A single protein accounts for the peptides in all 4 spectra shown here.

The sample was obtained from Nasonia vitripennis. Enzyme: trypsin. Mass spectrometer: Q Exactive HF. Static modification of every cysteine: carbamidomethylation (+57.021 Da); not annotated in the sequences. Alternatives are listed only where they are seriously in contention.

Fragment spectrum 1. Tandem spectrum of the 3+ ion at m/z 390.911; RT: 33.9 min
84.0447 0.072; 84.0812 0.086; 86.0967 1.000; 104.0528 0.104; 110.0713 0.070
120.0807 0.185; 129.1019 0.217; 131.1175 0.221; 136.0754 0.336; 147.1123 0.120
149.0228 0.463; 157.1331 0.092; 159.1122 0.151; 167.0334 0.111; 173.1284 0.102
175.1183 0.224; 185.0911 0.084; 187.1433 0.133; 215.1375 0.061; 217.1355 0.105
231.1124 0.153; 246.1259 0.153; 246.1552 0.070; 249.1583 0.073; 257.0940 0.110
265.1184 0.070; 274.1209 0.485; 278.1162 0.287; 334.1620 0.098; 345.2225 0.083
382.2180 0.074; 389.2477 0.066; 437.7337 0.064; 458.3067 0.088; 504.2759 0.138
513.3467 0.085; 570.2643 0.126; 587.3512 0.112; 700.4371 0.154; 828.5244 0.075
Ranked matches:
  LTQKLEIVAR (near certain)
Annotation: immonium E-H2O 84.04, immonium K-NH3 84.08, immonium L/I 86.10, y1 175.12, a2 187.14, b2 215.14, y2 246.16, y3 345.22, y4 458.31, y5 587.35, y6 700.44, y7 828.52

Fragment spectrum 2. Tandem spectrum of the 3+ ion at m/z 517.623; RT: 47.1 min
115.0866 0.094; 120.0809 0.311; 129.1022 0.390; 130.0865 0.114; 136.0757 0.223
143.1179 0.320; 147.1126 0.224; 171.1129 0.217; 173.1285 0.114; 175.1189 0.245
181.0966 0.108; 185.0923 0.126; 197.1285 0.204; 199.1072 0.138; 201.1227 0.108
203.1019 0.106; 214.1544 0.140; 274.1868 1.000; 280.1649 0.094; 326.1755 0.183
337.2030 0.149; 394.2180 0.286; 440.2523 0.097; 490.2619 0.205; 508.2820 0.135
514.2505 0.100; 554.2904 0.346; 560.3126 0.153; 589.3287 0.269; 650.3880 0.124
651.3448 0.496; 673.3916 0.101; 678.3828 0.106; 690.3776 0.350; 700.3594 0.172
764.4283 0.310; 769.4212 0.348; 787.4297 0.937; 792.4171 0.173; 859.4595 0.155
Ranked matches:
  NPKVDPLPTVTDVR (near certain)
Annotation: int(PT-CO) 171.11, int(TV-CO) 173.13, y1 175.12, int(PT-H2O) 181.10, int(PT) 199.11, int(TV) 201.12, y2 274.19, b6²⁺ 326.18, y7²⁺ 394.22, int(PKVD) 440.25, y4 490.26, int(PTVTD) 514.25, b5 554.29, y5 589.33, int(PKVDPL) 650.39, b6 651.34, y6 690.38, b7 764.43, y7-H2O 769.42, y7 787.43

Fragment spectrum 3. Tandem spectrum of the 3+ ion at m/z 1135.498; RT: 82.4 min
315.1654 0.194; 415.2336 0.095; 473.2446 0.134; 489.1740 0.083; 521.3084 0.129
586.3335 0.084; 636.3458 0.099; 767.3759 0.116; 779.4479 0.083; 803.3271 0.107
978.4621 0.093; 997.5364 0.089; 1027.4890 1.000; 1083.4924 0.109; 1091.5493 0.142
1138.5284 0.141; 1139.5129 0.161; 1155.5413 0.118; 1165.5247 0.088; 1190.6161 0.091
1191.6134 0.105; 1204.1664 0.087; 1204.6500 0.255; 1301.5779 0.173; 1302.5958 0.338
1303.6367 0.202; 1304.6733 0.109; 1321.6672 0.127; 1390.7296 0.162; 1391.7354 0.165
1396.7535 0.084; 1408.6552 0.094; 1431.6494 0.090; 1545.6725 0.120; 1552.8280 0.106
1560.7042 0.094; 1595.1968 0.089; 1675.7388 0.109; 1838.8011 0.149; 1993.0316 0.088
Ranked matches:
  SQVCDNVCLYAQKYDEEFQPYMDQFVK (near certain)
Annotation: b3 315.17, int(VCDN) 489.17, y4 521.31, y5 636.35, y6 767.38, b7 803.33, y8 1027.49, y17²⁺ 1083.49, y9-NH3 1138.53, y9 1155.54, y20²⁺ 1301.58, y10 1302.60, y11 1431.65, y24²⁺ 1545.67, y12 1560.70, y25²⁺ 1595.20, y13 1675.74, y14 1838.80

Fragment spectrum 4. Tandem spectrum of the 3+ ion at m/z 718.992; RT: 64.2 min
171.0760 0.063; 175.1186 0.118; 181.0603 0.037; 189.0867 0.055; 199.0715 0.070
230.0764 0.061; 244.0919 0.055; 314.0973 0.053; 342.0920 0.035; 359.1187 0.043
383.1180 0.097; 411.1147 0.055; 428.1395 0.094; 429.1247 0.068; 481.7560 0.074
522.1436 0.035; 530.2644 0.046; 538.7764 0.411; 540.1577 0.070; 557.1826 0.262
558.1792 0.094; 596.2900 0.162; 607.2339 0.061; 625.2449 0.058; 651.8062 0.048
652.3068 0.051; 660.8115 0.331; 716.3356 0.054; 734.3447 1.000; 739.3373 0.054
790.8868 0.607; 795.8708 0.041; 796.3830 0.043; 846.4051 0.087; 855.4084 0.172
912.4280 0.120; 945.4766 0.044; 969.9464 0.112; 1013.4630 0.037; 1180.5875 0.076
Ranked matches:
  ESDNELFEDNPEEYIRR (near certain)
Annotation: y1 175.12, a2 189.09, b2-H2O 199.07, int(DN) 230.08, int(NE) 244.09, b3-H2O 314.10, int(DNE) 359.12, b4-H2O 428.14, b4-NH3 429.12, y7²⁺ 481.76, y8-NH3²⁺ 530.26, y8²⁺ 538.78, b5-H2O 557.18, y9²⁺ 596.29, y10-H2O²⁺ 651.81, y10-H2O²⁺ M+1 652.31, y10²⁺ 660.81, y11²⁺ 734.34, y12²⁺ 790.89, y13-H2O²⁺ 846.41, y13²⁺ 855.41, y14²⁺ 912.43, y7-NH3 945.48, y15²⁺ 969.95, y16²⁺ 1013.46

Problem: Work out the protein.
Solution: Exportin-2 (100123062, A0A7M7G7W3).

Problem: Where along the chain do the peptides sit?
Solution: SQVCDNVCLYAQKYDEEFQPYMDQFVK (270-296), ESDNELFEDNPEEYIRR (357-373), LTQKLEIVAR (599-608), NPKVDPLPTVTDVR (912-925).

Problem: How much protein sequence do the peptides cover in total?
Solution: They account for 68 of the protein's 967 residues (7%).